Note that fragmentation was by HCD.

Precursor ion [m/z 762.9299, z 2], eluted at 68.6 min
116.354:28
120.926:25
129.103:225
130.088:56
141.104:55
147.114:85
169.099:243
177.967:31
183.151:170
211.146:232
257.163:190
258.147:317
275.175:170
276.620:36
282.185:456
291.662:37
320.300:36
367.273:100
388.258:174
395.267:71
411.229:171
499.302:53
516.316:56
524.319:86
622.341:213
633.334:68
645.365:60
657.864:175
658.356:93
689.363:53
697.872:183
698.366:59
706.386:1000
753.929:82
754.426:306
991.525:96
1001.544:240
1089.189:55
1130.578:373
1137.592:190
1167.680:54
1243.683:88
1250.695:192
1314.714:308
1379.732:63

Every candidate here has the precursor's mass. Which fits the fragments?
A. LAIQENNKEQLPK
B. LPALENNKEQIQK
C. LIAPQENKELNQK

Final answer: B, LPALENNKEQIQK. Matched ions (b and y): 2 for A, 17 for B and 6 for C.

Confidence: firm
Ions assigned: 147.114 -> y1 +K, 275.175 -> y2 +Q, 388.258 -> y3 +I, 516.316 -> y4 +Q, 645.365 -> y5 +E, 1001.544 -> y8 +NNK, 1130.578 -> y9 +E, 1243.683 -> y10 +L, 622.341 -> y10^2, 1314.714 -> y11 +A, 657.864 -> y11^2, 706.386 -> y12^2 +P, 211.146 -> b2 +LP, 282.185 -> b3 +A, 395.267 -> b4 +L, 524.319 -> b5 +E, 1137.592 -> b10, 1250.695 -> b11 +I, 129.103 -> y1-H2O, 130.088 -> y1-NH3, 257.163 -> y2-H2O, 258.147 -> y2-NH3, 499.302 -> y4-NH3, 697.872 -> y12-NH3^2, 991.525 -> b9-H2O, 183.151 -> a2, 367.273 -> a4, 753.929 -> precursor-H2O^2, 754.426 -> precursor-NH3^2, 141.104 -> internal-PA-CO, 169.099 -> internal-PA, 411.229 -> internal-PALE